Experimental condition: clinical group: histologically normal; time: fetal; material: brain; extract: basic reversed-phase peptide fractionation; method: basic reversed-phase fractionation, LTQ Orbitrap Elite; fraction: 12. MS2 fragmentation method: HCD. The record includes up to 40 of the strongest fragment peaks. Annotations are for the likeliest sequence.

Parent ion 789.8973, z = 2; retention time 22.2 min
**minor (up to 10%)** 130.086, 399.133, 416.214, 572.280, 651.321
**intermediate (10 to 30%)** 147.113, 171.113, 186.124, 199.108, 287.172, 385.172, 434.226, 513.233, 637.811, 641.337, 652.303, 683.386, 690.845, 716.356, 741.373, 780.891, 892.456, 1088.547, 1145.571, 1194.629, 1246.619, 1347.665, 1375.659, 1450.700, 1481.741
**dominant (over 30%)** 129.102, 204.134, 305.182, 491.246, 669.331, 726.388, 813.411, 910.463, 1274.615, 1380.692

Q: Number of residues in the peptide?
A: Number of residues: 15.

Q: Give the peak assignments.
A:
mz,ion
147.113,y1
204.134,y2
305.182,y3
434.226,y4
491.246,y5
716.356,y7
813.411,y8
910.463,y9
1194.629,y11
1380.692,y13
690.845,y13++
1481.741,y14
741.373,y14++
199.108,b2
385.172,b4
513.233,b5
669.331,b6
1088.547,b10
1145.571,b11
1274.615,b12
637.811,b12++
1375.659,b13
129.102,y1-H2O
130.086,y1-NH3
186.124,y2-H2O
287.172,y3-H2O
416.214,y4-H2O
892.456,y9-H2O
651.321,b6-H2O
652.303,b6-NH3
171.113,a2
641.337,a6
1246.619,a12
1347.665,a13
780.891,parent-H2O++

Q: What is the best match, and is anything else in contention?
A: PTGEQRPPPQGETGK
Probability: 0.99

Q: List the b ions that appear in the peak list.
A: b2, b4, b5, b6, b10, b11, b12 and b13.